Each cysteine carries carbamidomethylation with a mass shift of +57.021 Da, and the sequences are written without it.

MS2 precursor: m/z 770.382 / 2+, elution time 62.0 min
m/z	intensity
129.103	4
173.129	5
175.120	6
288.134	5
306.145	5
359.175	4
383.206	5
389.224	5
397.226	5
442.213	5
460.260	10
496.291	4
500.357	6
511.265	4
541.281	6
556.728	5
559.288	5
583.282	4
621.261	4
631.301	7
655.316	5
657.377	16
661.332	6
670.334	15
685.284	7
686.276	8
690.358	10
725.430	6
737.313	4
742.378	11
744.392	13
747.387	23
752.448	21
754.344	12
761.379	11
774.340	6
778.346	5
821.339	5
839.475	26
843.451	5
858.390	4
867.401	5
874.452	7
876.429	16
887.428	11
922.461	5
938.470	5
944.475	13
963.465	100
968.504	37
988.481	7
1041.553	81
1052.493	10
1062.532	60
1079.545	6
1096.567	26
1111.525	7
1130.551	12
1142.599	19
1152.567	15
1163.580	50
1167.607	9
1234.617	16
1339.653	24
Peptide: FGTATVSEGTEAELK - confident
Elemental formula: C66H106N16O26; Theoretical neutral mass: 1538.7464 Da; Intensity explained: 35%; From protein: SAG-related sequence SRS19D (TGRH88_009840, A0A7J6KDK8); Position in protein: 128-142
Marked peaks:
129.10	y1-H2O
288.13	b3-H2O
306.15	b3
359.18	b4-H2O
559.29	b6-H2O
747.39	y7
761.38	p-H2O^2
876.43	y8
963.47	y9
1062.53	y10
1163.58	y11
1234.62	y12

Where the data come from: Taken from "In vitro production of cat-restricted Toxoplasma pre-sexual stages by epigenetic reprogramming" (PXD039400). Species listed for the study: Homo sapiens and Toxoplasma gondii RH. Sample conditions: strain: RH AP2XII-1 mAID / AP2XI-2 mAID; material: infected human foreskin fibroblast cells; genotype: AP2XII-1 and AP2XI-2 conditional double knockdown (auxin-inducible degron); treatment: indole-3-acetic acid (AP2 depletion); time: 48 h; medium: DMEM with 10% fetal bovine serum. The protease here was trypsin. Source instrument: Q Exactive HF.